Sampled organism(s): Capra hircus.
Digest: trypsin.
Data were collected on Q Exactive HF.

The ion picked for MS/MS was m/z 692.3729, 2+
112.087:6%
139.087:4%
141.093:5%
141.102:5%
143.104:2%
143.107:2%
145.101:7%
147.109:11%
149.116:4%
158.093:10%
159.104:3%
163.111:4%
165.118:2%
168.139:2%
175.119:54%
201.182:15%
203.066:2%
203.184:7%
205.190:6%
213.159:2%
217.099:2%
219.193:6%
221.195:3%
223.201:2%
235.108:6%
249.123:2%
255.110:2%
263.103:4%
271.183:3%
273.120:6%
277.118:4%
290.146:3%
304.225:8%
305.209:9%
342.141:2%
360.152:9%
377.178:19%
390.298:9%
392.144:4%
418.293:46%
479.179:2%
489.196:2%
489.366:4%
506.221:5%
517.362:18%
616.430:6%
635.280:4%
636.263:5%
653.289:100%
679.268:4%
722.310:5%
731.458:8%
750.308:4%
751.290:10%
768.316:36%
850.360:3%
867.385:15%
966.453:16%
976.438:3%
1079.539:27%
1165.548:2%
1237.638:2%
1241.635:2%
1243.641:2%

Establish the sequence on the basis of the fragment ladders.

A neutral mass of 1382.731 Da follows from the precursor at m/z 692.3729 with charge 2+.

y-ion series, C-terminus onward, starting at 19.018 (water plus a proton):
y1 175.119: +156.101 = R
y2 290.146: +115.027 = D
y3 377.178: +87.032 = S
y4 506.221: +129.043 = E
y5 653.289: +147.068 = F
y6 768.316: +115.027 = a mass that would fit D
y7 867.385: +99.069 = V
y8 966.453: +99.068 = V
From the last y ion to the whole peptide (MH+): 417.29 = L/I with the terminal +304.21

From the N-terminus, the b series, with one proton (1.007) as its origin:
b1 418.293: +417.286 = L/I with the terminal +304.21
b2 517.362: +99.069 = V
b3 616.430: +99.068 = V
b4 731.458: +115.028 = a mass that would fit D

That gives [iTRAQ8plex]-LVV[gap 115.028]FESDR; these steps do not settle the rest. Leu and Ile weigh the same, so both are written L.

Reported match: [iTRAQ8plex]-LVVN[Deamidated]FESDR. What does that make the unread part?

The gap of 115.028 is N[Deamidated], calculated 115.027.
Whole peptide: calculated 1382.735 Da, measured 1382.731.

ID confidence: 0.99
Marked peaks:
112.087	immonium R-NH3
158.093	y1-NH3
175.119	y1
203.066	int. SD
235.108	int. N[Deamidated]F-CO
249.123	int. FE-CO
263.103	int. N[Deamidated]F
273.120	y2-NH3
277.118	int. FE
290.146	y2
360.152	y3-NH3
377.178	y3
390.298	a1
392.144	int. N[Deamidated]FE
418.293	b1
479.179	int. N[Deamidated]FES
489.196	y4-NH3
489.366	a2
506.221	y4
517.362	b2
616.430	b3
635.280	y5-H2O
636.263	y5-NH3
653.289	y5
731.458	b4
750.308	y6-H2O
751.290	y6-NH3
768.316	y6
850.360	y7-NH3
867.385	y7
966.453	y8